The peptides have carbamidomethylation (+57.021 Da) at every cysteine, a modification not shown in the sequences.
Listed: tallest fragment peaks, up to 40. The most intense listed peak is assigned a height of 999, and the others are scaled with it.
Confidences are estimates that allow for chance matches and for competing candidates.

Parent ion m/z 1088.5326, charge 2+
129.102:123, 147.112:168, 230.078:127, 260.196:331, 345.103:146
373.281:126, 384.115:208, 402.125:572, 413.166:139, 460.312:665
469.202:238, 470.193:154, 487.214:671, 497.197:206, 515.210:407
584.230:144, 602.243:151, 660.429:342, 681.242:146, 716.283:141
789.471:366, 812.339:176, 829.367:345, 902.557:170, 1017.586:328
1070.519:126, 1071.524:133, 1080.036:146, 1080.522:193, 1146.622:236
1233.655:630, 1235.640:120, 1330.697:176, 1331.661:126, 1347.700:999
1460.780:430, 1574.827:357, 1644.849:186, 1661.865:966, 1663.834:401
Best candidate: DGGDGISNLNSEDIESISILK
Probability: 99%
Competing matches: -
Mods: none
Elemental formula: C90H150N24O38
Calculated monoisotopic mass: 2175.0543 Da
Error: -1.7 ppm
Share of listed intensity explained: 82%
Cleavages seen: 17 of 20
Order not shown by the fragments: D1-G3, S16-I17
Peak identities:
| m/z | ion |
|---|---|
| 1347.700 | y12 |
| 1661.865 | y15 |
| 487.214 | a6 |
| 460.312 | y4 |
| 1233.655 | y11 |
| 402.125 | b5 |
| 1460.780 | y13 |
| 515.210 | b6 |
| 789.471 | y7 |
| 1574.827 | y14 |
| 829.367 | b9 |
| 660.429 | y6 |
| 260.196 | y2 |
| 1017.586 | y9 |
| 1146.622 | y10 |
| 384.115 | b5-H2O |
| 497.197 | b6-H2O |
| 1644.849 | y15-NH3 |
| 812.339 | b9-NH3 |
| 902.557 | y8 |
| 147.112 | y1 |
| 602.243 | b7 |
| 345.103 | b4 |
| 584.230 | b7-H2O |
| 716.283 | b8 |
| 230.078 | b3 |
| 373.281 | y3 |
| 129.102 | y1-H2O |

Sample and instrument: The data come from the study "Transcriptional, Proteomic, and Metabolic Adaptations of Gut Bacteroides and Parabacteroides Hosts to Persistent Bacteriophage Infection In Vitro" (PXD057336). Proteins were proteolysed with trypsin. Instrument: Orbitrap Exploris 480 (fragmentation by HCD).